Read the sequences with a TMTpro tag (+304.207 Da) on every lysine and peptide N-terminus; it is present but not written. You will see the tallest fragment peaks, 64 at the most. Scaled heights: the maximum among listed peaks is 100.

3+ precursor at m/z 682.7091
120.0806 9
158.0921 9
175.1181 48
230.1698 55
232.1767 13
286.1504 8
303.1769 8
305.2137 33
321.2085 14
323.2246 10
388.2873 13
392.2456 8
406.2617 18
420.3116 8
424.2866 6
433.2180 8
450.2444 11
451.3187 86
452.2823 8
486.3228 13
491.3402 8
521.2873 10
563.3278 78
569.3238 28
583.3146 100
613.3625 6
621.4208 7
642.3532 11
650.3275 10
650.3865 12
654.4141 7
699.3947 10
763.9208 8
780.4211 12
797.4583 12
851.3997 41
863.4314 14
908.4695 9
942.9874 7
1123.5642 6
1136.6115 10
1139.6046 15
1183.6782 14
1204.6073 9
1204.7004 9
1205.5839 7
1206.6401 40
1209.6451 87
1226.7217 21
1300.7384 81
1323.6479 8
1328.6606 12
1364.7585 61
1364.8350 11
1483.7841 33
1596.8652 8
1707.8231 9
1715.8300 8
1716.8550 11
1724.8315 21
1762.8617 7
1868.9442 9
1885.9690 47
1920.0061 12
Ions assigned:
175.1181,y1 +R
303.1769,y2 +Q
450.2444,y3 +F
563.3278,y4 +I
863.4314,y7 +GQD
392.2456,b1 +S
521.2873,b2 +E
650.3275,b3 +E
1183.6782,b5 +TK
1483.7841,b8 +GQD
1596.8652,b9 +I
158.0921,y1-NH3
286.1504,y2-NH3
433.2180,y3-NH3
120.0806,Imm-F
305.2137,tag ion
Best match: SEETKGQDIFQR - high, 99%
Modifications: only the fixed ones
Molecular formula: C76[13C]14H146N20[15N]4O29
Mass error: +0.8 ppm
Matched intensity: 23%
Backbone bonds with an ion: 8 of 11
Organism: Mus musculus
Precursor neutral mass: 2045.105 Da

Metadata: organism=Mus musculus. The sample: strain: C57BL/6J; genotype: wild type; mixed in run: ages 6, 15, 24 and 30 months. The peptides come from proteins digested with trypsin. Mass spectrometer: Orbitrap Fusion Lumos.